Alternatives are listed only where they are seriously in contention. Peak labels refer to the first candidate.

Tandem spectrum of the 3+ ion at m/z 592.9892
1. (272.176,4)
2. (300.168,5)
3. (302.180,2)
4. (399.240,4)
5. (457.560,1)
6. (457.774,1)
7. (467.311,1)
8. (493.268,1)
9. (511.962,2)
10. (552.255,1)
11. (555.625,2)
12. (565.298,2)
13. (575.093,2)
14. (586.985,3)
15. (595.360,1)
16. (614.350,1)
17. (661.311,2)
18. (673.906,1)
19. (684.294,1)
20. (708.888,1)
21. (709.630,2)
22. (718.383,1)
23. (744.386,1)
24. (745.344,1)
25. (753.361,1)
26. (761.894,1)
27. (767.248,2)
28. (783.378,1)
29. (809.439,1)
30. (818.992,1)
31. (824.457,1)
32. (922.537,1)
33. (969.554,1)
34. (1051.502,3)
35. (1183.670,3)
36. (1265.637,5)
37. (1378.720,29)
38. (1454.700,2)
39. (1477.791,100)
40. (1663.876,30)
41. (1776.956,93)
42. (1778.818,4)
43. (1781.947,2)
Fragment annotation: 272.176 = a2 | 300.168 = b2 | 399.240 = b3 | 493.268 = y11(3+) | 586.985 = prec-18(3+) | 614.350 = b9-18(2+) | 661.311 = y5 | 1051.502 = y8 | 1265.637 = y9 | 1378.720 = y10 | 1477.791 = y11 | 1663.876 = y12 | 1776.956 = prec
Candidate: LWVIK[+86.0368]FDKEDEIR
Probability correct: 80%
Other candidates: LWVIKFDK[+86.0368]EDEIR (prob. 10%)
Positional isomers that this scan does not fully resolve.
Protein match: Stalled ribosome sensor GCN1 (Gcn1, E9PVA8)
Protein's organism: Mus musculus
Precursor neutral mass: 1775.946 Da

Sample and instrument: Sample: Mus musculus. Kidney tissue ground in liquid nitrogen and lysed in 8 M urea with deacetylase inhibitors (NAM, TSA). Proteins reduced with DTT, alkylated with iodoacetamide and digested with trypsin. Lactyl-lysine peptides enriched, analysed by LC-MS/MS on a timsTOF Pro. The sample: material: kidney. Proteins were subjected to digestion with trypsin. Instrument used: timsTOF Pro. The software merged each recognised isotope cluster into one peak at charge 1.